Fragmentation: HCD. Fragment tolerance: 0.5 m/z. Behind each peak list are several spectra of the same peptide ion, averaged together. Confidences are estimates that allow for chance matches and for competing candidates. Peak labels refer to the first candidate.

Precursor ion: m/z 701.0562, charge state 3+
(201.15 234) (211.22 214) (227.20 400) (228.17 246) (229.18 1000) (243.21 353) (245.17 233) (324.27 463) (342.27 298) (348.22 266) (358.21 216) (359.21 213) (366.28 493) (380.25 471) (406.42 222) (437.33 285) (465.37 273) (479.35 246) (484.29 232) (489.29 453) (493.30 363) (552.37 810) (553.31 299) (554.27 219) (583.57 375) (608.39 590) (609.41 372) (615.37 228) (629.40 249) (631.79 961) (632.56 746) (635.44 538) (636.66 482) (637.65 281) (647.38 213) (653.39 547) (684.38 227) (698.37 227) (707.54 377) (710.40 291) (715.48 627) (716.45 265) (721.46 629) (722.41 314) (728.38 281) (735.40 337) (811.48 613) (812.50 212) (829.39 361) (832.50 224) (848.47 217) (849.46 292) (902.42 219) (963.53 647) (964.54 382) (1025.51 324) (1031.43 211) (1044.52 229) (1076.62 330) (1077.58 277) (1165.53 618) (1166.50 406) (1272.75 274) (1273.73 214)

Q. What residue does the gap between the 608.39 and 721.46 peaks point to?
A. Peak-to-peak difference 113.07; matches leucine or isoleucine (L/I), residue mass 113.08.

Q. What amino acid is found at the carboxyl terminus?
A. Leucine or isoleucine, symbol L/I.

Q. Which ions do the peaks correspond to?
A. 229.18 is y2+, 366.28 is y3+, 479.35 is y4+, 608.39 is y5+, 721.46 is y6+, 849.46 is y7+, 963.53 is y8+, 1076.62 is y9+, 1272.75 is y11+, 227.20 is b2+, 342.27 is b3+, 629.40 is b6+, 728.38 is b7+, 829.39 is b8+, 1025.51 is b10+, 211.22 is y2-H2O+, 348.22 is y3-H2O+, 832.50 is y7-NH3+, 710.40 is b7-H2O+, 811.48 is b8-H2O+, 722.41 is y6+ iso1, 812.50 is b8-H2O+ iso1, 964.54 is y8+ iso1, 1077.58 is y9+ iso1, 1273.73 is y11+ iso1

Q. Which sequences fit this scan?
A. LIDETGVTPVINQIELHPL (0.99)

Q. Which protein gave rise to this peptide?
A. Methylglyoxal reductase DkgA (dkgA, Q46857), residues 148 to 166.

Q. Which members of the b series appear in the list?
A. b2, b3, b6, b7, b8 and b10.